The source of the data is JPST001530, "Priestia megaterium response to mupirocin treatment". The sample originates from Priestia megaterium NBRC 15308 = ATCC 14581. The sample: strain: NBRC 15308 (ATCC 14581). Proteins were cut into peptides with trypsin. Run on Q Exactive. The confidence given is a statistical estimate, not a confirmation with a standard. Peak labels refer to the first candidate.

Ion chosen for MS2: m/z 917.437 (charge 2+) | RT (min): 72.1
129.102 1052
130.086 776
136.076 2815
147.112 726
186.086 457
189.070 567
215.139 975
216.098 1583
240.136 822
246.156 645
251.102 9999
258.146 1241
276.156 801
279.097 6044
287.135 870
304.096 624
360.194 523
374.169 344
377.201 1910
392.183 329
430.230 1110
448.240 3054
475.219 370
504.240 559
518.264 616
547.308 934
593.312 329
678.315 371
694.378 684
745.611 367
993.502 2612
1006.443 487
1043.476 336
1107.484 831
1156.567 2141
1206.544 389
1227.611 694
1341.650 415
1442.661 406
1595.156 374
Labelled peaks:
| m/z | ion |
|---|---|
| 251.102 | a(2) |
| 279.097 | b(2) |
| 448.240 | y(4) |
| 136.076 | imm. Y |
| 993.502 | y(9) |
| 1156.567 | y(10) |
| 377.201 | y(3) |
| 216.098 | internal-TN |
| 258.146 | y(2)-H2O |
| 430.230 | y(4)-H2O |
| 129.102 | y(1)-H2O |
| 215.139 | internal-IT |
| 547.308 | y(5) |
| 287.135 | internal-TNA |
| 276.156 | y(2) |
| 130.086 | y(1)-NH3 |
| 147.112 | y(1) |
| 1227.611 | y(11) |
| 694.378 | y(6) |
| 186.086 | internal-NA |
| 1341.650 | y(12) |
| 678.315 | b(6) |
| 475.219 | b(4)-H2O |
| 374.169 | b(3)-H2O |
| 392.183 | b(3) |
Interpretation: DYITNAYGNQFVATEK
Reliability: high, 99%
Modifications: none; Monoisotopic mass: 1832.8581 Da; Organism: Priestia megaterium; Residues whose order the peaks leave open: D1-Y2, G8-Q10